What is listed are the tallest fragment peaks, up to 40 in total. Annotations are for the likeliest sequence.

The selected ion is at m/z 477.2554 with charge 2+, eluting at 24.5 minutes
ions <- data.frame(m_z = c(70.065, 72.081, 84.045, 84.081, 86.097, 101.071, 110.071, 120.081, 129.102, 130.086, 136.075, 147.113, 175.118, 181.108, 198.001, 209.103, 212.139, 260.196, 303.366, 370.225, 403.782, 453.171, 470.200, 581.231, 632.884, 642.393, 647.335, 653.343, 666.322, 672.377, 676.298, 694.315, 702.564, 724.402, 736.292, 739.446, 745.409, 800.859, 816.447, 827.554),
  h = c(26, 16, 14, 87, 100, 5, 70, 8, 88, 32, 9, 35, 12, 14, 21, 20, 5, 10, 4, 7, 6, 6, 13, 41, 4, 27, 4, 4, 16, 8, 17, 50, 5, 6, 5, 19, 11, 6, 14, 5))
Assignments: 147.113 [y1] | 260.196 [y2] | 745.409 [y6] | 816.447 [y7] | 209.103 [b2] | 453.171 [b4] | 581.231 [b5] | 694.315 [b6] | 129.102 [y1-H2O] | 130.086 [y1-NH3] | 676.298 [b6-H2O] | 181.108 [a2] | 666.322 [a6] | 84.045 [imm. E-H2O] | 84.081 [imm. K-NH3] | 86.097 [imm. L/I] | 101.071 [imm. Q] | 110.071 [imm. H]
What it could be:
1) HAEDQLLK - 99%
Elemental formula: C41H68N12O14
Mass error: -1.6 ppm
Explained intensity: 74%
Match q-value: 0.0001
Source protein: Putative transforming acidic coiled-coil containing protein 1/2 (A0A3Q0KF23)
Position in protein: 371-378
Protein's organism: Schistosoma mansoni
Precursor neutral mass: 952.496 Da
Order not shown by the fragments: E3-D4

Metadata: The sample under study is from Schistosoma mansoni. Conditions of this sample: material: esophageal fragment of adult worm; time: adult, 45 days after mouse infection. Protease used: trypsin. Measured on Q Exactive HF.